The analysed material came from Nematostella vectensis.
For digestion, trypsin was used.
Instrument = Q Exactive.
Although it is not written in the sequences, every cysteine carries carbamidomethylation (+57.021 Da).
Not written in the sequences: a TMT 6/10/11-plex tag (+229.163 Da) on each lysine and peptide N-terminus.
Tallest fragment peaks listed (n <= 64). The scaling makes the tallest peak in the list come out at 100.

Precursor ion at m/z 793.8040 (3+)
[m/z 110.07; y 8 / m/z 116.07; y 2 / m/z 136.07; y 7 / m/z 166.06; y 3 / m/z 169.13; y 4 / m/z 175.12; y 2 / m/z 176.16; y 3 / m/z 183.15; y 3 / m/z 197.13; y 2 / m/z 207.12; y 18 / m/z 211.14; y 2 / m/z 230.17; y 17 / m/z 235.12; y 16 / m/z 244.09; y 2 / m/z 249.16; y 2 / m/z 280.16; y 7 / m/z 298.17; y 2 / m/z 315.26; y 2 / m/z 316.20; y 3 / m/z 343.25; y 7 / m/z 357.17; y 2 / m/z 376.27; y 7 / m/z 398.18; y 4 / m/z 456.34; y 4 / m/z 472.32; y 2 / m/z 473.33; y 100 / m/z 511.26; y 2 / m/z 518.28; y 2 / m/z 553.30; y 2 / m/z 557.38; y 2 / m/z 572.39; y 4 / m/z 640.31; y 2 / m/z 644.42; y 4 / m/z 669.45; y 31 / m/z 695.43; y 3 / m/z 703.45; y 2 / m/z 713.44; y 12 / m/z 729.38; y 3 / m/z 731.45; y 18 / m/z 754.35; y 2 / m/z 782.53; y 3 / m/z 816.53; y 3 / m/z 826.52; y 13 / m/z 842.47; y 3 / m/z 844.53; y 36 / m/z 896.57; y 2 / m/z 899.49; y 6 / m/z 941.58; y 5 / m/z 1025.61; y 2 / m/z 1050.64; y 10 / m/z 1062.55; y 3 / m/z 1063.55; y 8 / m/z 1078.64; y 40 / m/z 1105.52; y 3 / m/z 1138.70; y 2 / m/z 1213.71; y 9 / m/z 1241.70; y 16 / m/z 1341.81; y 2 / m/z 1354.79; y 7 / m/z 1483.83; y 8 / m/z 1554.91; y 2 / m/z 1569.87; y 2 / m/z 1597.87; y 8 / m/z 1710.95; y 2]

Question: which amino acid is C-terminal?
Lysine (K)

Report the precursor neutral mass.
The neutral mass is 2378.390 Da, from (m/z − 1.00728) × 3.

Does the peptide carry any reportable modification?
None.

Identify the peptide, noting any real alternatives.
LITSSLPHYLENLPVPK 0.99

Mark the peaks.
y1+ 376.27 | y2+ 473.33 | y3+ 572.39 | y4+ 669.45 | y5+ 782.53 | y6+ 896.57 | y7+ 1025.61 | y8+ 1138.70 | b1+ 343.25 | b2+ 456.34 | b3+ 557.38 | b4+ 644.42 | b5+ 731.45 | b6+ 844.53 | b7+ 941.58 | b8+ 1078.64 | b9+ 1241.70 | b10+ 1354.79 | b11+ 1483.83 | b12+ 1597.87 | b13+ 1710.95 | b5-H2O+ 713.44 | b6-H2O+ 826.52 | a1+ 315.26 | a5+ 703.45 | a6+ 816.53 | a8+ 1050.64 | a9+ 1213.71 | a12+ 1569.87 | int(PV-CO) 169.13 | int(LP-CO) 183.15 | int(PV) 197.13 | int(PH-CO) 207.12 | int(LP) 211.14 | int(PH) 235.12 | int(EN) 244.09 | int(SLP-H2O) 280.16 | int(SLP) 298.17 | int(LEN) 357.17 | int(PHY) 398.18 | int(LPHY) 511.26 | int(PHYLE) 640.31 | int(PHYLEN) 754.35 | Imm-H 110.07 | Imm-Y 136.07 | cleaved tag 230.17

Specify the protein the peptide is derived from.
Iron sulphur domain-containing protein (NEMVEDRAFT_v1g100297, A7S115), residues 7 to 23.

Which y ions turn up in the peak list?
y1, y2, y3, y4, y5, y6, y7 and y8.

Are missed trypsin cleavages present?
Zero missed sites.